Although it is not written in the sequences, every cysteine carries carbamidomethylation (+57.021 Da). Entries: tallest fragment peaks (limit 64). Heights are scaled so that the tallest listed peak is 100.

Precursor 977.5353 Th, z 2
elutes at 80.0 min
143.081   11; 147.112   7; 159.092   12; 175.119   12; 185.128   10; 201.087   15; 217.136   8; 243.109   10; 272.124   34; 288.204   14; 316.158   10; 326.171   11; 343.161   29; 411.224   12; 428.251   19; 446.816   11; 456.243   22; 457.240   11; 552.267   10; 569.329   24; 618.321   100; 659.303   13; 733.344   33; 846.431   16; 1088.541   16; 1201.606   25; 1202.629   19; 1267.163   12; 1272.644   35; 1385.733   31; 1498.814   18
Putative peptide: AAEAILIALNQLN[Deamidated]GSGEIR
Certainty: secure, 99%
PTMs: deamidation on N13
Calculated monoisotopic mass: 1953.0531 Da
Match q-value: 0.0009
Protein's organism: Madurella mycetomatis
Precursor neutral mass: 1953.056 Da
Assigned peaks: 143.081: b2, 175.119: y1, 185.128: int AI, 201.087: int AE, 243.109: int NQ, 272.124: b3, 288.204: y2, 343.161: b4, 428.251: a5, 456.243: b5, 457.240: y4-NH3, 569.329: b6, 618.321: y6, 733.344: y7, 846.431: y8, 1088.541: y10, 1201.606: y11, 1272.644: y12, 1385.733: y13, 1498.814: y14

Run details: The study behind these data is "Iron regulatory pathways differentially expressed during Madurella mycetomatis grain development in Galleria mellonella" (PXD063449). Organism of origin: Madurella mycetomatis. Mycelia grown 7 days in iron-deplete medium, ground in liquid nitrogen, SDS lysis, FASP tryptic digest; 250 ng peptides on Dionex RSLCnano with Q Exactive, 2 h 13 min gradient, Top15 DDA; Proteome Discoverer search. Recorded for this sample: strain: MM55; material: mycelia; treatment: iron limitation; time: 7 days; medium: iron-deplete yeast nitrogen base with glucose and glutamine, pH 6.5; extract: SDS lysate, FASP tryptic digest. Proteins were cut into peptides with trypsin. Mass spectrometer Q Exactive, fragmentation HCD.